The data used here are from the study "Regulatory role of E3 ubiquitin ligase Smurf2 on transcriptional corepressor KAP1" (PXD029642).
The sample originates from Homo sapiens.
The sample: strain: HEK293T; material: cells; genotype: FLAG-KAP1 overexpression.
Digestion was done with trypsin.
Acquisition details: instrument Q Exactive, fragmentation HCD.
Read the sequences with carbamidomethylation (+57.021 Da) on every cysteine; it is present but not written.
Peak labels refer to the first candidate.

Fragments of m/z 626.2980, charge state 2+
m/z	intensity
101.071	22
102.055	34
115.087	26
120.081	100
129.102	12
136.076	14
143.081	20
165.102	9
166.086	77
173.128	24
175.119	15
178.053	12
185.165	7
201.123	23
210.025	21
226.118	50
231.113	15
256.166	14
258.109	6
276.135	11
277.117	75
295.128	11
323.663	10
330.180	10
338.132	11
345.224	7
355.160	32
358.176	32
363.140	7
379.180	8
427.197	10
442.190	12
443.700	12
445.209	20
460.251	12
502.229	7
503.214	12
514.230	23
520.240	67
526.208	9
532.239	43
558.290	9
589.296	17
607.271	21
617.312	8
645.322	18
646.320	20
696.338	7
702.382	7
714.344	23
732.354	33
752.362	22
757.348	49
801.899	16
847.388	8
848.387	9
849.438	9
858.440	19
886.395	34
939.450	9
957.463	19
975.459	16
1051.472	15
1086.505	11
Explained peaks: 166.09 y1 +F | 295.13 y2 +E | 520.24 y4 +PQ | 607.27 y5 +S | 1051.47 y9 | 201.12 b2 +LS | 558.29 b5 +PPY | 645.32 b6 +S | 732.35 b7 +S | 957.46 b9 +PQ | 1086.51 b10 +E | 277.12 y2-H2O | 502.23 y4-H2O | 503.21 y4-NH3 | 714.34 b7-H2O | 939.45 b9-H2O | 173.13 a2 | 226.12 int PQ | 258.11 int QE | 338.13 int YSS | 355.16 int PQE | 358.18 int PPY | 442.19 int SPQE | 445.21 int SPPY | 532.24 int PPYSS | 101.07 imm. Q | 102.06 imm. E | 120.08 imm. F | 136.08 imm. Y
Possible sequences:
1. LSPPYSSPQEF (confident, 99%)
Modified residues: none | Elemental formula: C58H82N12O19 | Calculated monoisotopic mass: 1250.5819 Da | Error: -0.4 ppm | Cleavages seen: 6 of 10 | Protein's organism: Homo sapiens | Neutral mass: 1250.581 Da | Cleavage: one end was not made by the enzyme